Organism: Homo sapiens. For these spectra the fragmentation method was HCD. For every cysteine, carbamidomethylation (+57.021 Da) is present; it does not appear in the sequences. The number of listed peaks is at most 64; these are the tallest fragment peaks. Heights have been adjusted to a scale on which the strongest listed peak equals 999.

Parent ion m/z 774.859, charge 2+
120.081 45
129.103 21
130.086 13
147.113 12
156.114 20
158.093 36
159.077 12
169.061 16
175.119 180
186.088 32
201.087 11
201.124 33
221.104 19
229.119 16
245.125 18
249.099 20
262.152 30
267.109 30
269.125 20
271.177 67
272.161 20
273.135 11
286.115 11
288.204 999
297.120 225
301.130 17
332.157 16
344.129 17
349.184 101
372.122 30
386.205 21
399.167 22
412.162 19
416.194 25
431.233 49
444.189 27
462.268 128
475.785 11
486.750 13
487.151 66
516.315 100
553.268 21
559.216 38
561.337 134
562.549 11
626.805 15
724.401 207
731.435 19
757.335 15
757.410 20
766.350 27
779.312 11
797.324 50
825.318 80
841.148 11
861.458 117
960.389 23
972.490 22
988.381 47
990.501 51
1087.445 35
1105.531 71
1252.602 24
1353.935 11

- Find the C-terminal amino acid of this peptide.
  It is arginine (R).

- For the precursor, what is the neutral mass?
  1547.703 Da, the result of (m/z minus 1.00728) times 2.

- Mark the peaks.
  120.081 [F immonium] | 158.093 [y1-NH3] | 169.061 [b2] | 175.119 [y1] | 186.088 [internal-GQ] | 201.124 [internal-LS] | 245.125 [y2-NH3] | 249.099 [internal-EH-H2O] | 262.152 [y2] | 267.109 [internal-EH] | 269.125 [a3] | 273.135 [internal-HY-CO] | 297.120 [b3] | 301.130 [internal-HY] | 332.157 [y3-NH3] | 349.184 [y3] | 416.194 [a4] | 431.233 [y7++] | 444.189 [b4] | 462.268 [y4] | 486.750 [y8-H2O++] | 553.268 [y9++] | 559.216 [b5] | 561.337 [y5] | 626.805 [y10++] | 724.401 [y6] | 766.350 [parent-NH3++] | 797.324 [a7] | 825.318 [b7] | 861.458 [y7] | 960.389 [a8] | 972.490 [y8-H2O] | 988.381 [b8] | 990.501 [y8] | 1087.445 [b9] | 1105.531 [y9] | 1252.602 [y10]

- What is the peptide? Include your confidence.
  (-17.03)-QGQFDEHYVLSSR, probability 99%

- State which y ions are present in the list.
  y1, y2, y3, y4, y5, y6, y7, y8, y9 and y10.